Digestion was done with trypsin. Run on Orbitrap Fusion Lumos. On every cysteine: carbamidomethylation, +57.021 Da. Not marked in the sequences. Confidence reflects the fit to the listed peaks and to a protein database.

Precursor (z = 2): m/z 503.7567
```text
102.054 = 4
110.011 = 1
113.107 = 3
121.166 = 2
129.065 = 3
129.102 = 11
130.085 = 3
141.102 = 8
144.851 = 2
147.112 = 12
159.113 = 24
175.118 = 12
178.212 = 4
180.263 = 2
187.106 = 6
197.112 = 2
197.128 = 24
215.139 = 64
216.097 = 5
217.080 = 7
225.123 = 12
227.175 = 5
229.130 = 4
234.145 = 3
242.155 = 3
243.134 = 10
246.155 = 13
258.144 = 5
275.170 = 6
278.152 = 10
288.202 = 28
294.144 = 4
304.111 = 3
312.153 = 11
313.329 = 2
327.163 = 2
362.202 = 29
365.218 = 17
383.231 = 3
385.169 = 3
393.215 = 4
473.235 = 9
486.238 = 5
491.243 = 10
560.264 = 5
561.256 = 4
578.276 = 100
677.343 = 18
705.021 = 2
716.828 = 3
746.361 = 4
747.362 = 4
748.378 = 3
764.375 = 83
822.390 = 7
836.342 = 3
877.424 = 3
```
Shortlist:
- ELSVSESQK 99%
Calculated mass: 1005.4979 Da | Precursor mass error: +1.0 ppm | Residues whose order the peaks leave open: E1-L2
Fragment matches: 102.054 (a1), 129.102 (y1-H2O), 130.085 (y1-NH3), 147.112 (y1), 159.113 (internal SV-CO), 187.106 (internal SV), 215.139 (a2), 216.097 (internal SQ), 217.080 (internal SE), 225.123 (b2-H2O), 243.134 (b2), 258.144 (y2-NH3), 275.170 (y2), 304.111 (internal SES), 312.153 (b3-H2O), 362.202 (y3), 473.235 (y4-H2O), 491.243 (y4), 560.264 (y5-H2O), 578.276 (y5), 677.343 (y6), 746.361 (y7-H2O), 764.375 (y7)